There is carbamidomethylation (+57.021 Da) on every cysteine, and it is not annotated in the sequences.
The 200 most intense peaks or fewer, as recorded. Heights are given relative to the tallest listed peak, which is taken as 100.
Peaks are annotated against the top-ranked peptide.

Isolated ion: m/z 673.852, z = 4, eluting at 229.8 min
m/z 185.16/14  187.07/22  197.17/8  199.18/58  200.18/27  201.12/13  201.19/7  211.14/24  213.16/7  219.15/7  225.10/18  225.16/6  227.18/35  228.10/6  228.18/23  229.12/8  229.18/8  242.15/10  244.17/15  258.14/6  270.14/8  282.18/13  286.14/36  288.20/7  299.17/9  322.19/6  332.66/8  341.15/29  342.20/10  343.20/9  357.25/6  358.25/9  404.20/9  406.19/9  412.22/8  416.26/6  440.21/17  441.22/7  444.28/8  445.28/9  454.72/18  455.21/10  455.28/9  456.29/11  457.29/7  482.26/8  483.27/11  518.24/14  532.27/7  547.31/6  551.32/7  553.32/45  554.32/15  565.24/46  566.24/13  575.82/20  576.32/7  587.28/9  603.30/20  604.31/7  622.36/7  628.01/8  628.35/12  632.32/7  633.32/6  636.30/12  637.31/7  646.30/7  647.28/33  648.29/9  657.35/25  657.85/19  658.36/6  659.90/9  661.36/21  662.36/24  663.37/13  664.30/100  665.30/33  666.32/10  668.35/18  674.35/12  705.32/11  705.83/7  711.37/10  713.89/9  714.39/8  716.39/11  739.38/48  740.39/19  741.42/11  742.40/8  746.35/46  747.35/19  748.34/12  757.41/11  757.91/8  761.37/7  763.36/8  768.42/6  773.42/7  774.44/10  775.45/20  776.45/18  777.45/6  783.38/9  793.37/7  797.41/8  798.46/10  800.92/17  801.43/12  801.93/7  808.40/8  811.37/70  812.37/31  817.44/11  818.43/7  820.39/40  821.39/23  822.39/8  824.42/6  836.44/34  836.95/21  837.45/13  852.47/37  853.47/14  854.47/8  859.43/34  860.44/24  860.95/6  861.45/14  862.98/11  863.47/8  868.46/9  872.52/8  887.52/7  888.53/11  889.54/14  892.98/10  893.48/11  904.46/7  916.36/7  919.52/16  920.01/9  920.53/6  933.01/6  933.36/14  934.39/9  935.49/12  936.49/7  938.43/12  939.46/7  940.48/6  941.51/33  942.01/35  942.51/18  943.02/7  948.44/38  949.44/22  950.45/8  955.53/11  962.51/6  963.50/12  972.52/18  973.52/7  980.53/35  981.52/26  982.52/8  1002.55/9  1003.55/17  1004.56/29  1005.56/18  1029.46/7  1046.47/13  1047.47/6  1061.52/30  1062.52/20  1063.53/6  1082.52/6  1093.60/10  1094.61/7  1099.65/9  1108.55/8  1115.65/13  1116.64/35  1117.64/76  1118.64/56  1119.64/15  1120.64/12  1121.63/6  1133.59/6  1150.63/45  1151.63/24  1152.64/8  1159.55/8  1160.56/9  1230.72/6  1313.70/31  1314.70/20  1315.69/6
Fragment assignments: y2 288.20 | y3 416.26 | y4 553.32 | y5 668.35 | y6 739.38 | y7 852.47 | y8 980.53 | y9 1093.60 | y9²⁺ 547.31 | y10 1150.63 | y10²⁺ 575.82 | y11 1313.70 | y11²⁺ 657.35 | y12²⁺ 713.89 | y13²⁺ 757.41 | y14²⁺ 800.92 | y15²⁺ 836.44 | y16²⁺ 892.98 | y17²⁺ 941.51 | y17³⁺ 628.01 | b2 225.10 | b5 565.24 | b6 664.30 | b6²⁺ 332.66 | b7 811.37 | b7²⁺ 406.19 | b8²⁺ 454.72 | y8-H2O 962.51 | y8-NH3 963.50 | y8-NH3²⁺ 482.26 | y17-NH3²⁺ 933.01 | b6-H2O 646.30 | b6-NH3 647.28 | b7-H2O 793.37 | b14-NH3²⁺ 763.36 | b20-H2O²⁺ 1061.52 | a7 783.38 | int PLA 282.18 | int GIQ 299.17 | int PDQ 341.15 | int PDQV 440.21 | int PDQVF 587.28 | int PDQV M+1 441.22 | b8²⁺ M+1 455.21 | y4 M+1 554.32 | b5 M+1 566.24 | y10²⁺ M+1 576.32 | y17³⁺ M+1 628.35 | b6-NH3 M+1 648.29 | y11²⁺ M+1 657.85 | y11²⁺ M+2 658.36 | b6 M+1 665.30 | y12²⁺ M+1 714.39 | y6 M+1 740.39 | y14²⁺ M+1 801.43 | y14²⁺ M+2 801.93 | b7 M+1 812.37 | y15²⁺ M+1 836.95 | y15²⁺ M+2 837.45 | y7 M+1 853.47 | y7 M+2 854.47 | y16²⁺ M+1 893.48 | y17²⁺ M+1 942.01 | y17²⁺ M+2 942.51 | y8 M+1 981.52 | y8 M+2 982.52 | y9 M+1 1094.61 | y10 M+1 1151.63 | y10 M+2 1152.64 | y11 M+1 1314.70
Putative peptide: SHPDQVFPLASSLYGIQIADHQLR
P(correct): 0.99
Backbone bonds with an ion: 19 of 23
Source protein: Zinc finger and BTB domain-containing protein 2 (ZBTB2, Q8N680)
Position in protein: 120-143
Measured neutral mass: 2691.379 Da

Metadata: The sample under study is from Homo sapiens. Conditions of this sample: strain: LoVo. Fragmentation | HCD.